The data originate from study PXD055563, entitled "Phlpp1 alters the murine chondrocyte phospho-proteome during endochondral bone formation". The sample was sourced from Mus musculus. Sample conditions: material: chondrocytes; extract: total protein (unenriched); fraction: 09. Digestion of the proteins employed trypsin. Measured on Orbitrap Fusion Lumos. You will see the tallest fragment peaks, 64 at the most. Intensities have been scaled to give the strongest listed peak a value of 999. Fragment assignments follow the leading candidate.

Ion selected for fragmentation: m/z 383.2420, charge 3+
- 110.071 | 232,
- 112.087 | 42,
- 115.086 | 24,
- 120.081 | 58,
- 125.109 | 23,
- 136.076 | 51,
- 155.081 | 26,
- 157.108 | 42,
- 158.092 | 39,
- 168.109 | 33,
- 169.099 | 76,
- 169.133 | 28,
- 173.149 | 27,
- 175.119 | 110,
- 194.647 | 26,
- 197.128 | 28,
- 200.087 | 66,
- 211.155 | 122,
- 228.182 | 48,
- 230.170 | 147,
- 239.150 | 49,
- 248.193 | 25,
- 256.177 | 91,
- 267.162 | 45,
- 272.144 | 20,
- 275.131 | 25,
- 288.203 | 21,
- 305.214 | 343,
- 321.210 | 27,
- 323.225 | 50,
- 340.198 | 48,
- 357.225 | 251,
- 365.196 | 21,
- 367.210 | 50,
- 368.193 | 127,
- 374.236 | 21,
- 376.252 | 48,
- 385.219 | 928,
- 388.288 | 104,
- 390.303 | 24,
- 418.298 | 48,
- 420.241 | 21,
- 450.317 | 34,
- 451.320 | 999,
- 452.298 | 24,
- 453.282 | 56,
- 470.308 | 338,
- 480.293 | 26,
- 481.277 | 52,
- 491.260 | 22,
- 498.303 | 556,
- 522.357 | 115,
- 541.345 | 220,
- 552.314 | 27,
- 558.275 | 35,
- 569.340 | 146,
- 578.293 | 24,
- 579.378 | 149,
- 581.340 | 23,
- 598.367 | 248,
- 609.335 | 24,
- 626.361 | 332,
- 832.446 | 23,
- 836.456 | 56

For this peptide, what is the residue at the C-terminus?
Lysine (K)

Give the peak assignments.
imm R-17 at 112.087, b2-17^2 at 120.081, a2 at 228.182, b2-17 at 239.150, b2 at 256.177, whole tag at 305.214, b7-18^2 at 340.198, a3 at 357.225, b3-18 at 367.210, b3-17 at 368.193, b3 at 385.219, y1 at 451.320, a4 at 470.308, b4-18 at 480.293, b4-17 at 481.277, b4 at 498.303, y2 at 522.357, a5 at 541.345, b5-17 at 552.314, b5 at 569.340, y3 at 579.378, a6 at 598.367, b6-17 at 609.335, b6 at 626.361

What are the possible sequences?
RVELAGAK[TMTpro] - near certain

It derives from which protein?
Septin-9 (Septin9, Q80UG5), residues 92 to 99.